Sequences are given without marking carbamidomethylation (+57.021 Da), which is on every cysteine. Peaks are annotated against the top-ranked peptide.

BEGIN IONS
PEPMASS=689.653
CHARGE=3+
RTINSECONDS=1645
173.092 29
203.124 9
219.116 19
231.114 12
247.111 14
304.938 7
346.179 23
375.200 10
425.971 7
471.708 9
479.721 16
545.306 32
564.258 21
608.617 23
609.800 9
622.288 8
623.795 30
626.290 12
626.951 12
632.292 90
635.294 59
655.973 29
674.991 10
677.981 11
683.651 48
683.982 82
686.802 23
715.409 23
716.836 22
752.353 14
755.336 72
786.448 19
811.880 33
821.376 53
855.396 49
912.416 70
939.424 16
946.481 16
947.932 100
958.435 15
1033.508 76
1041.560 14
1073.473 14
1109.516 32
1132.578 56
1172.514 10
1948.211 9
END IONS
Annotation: y5 at 564.258, y6 +A at 635.294, y7 +W at 821.376, y8 +H at 958.435, y8²⁺ at 479.721, y9 +D at 1073.473, y10 +V at 1172.514, y11²⁺ +A at 622.288, y12²⁺ +E at 686.802, y13²⁺ +H at 755.336, y14²⁺ +L at 811.880, y15²⁺ +S at 855.396, y16²⁺ +N at 912.416, y16³⁺ at 608.617, y17²⁺ +A at 947.932, y17³⁺ at 632.292, y18³⁺ +A at 655.973, b2 +TA at 173.092, b11 at 1109.516, b12²⁺ +H at 623.795, b13²⁺ +W at 716.836, b14²⁺ +A at 752.353, y17-NH3²⁺ at 939.424, precursor-H2O³⁺ at 683.651, precursor-NH3³⁺ at 683.982
Candidates: {"TAANSLHEAVDHWACGTAR": 0.99}
Modified residues: only the fixed ones; Elemental formula: C86H131N29O29S; Calculated mass: 2065.9388 Da; Backbone bonds with an ion: 14 of 18; Protein match: Putative cysteine desulfurase (csd2, A0A0D8FWW1); Organism: Ferrimicrobium acidiphilum; Precursor neutral mass: 2065.937 Da; Residues whose order the peaks leave open: C15-R19
Likely interfering peptide: M[+15.9949]VVSCAGIGIAER [z=2] - b2 at 247.111, b3 at 346.179, y3 at 375.200, y5 at 545.306, y7 at 715.409, y8 at 786.448, y9 at 946.481, y10 at 1033.508, y11 at 1132.578

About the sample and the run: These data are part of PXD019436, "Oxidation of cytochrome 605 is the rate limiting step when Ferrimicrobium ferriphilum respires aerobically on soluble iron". The material is from Ferrimicrobium acidiphilum DSM 19497. The sample: strain: DSM 19497; material: cells. The digesting enzyme was trypsin. The mass spectrometer used was Orbitrap Fusion, with HCD as the fragmentation method.